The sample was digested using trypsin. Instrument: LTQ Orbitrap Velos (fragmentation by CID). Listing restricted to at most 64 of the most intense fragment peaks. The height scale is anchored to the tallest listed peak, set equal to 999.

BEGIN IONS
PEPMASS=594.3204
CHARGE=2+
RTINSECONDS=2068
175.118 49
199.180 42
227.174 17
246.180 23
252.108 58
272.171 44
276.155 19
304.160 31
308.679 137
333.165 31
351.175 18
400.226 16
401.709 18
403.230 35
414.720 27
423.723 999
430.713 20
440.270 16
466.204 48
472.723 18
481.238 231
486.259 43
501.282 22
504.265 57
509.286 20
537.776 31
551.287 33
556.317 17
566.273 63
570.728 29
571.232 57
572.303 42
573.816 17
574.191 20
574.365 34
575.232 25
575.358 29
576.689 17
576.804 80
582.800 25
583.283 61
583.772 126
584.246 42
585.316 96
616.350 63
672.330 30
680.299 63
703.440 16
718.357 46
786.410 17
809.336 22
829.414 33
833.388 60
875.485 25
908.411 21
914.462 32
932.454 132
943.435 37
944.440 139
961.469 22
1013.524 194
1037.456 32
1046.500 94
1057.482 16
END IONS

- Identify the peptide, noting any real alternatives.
  - IIDTEGRVER	0.99

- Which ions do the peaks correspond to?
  {"175.12": "y1", "304.16": "y2", "403.23": "y3", "616.35": "y5", "308.68": "y5^2", "423.72": "y7^2", "961.47": "y8", "481.24": "y8^2", "537.78": "y9^2", "227.17": "b2", "1013.52": "b9", "829.41": "y7-17", "414.72": "y7-18^2", "944.44": "y8-17", "472.72": "y8-17^2", "199.18": "a2", "585.32": "p-18^2"}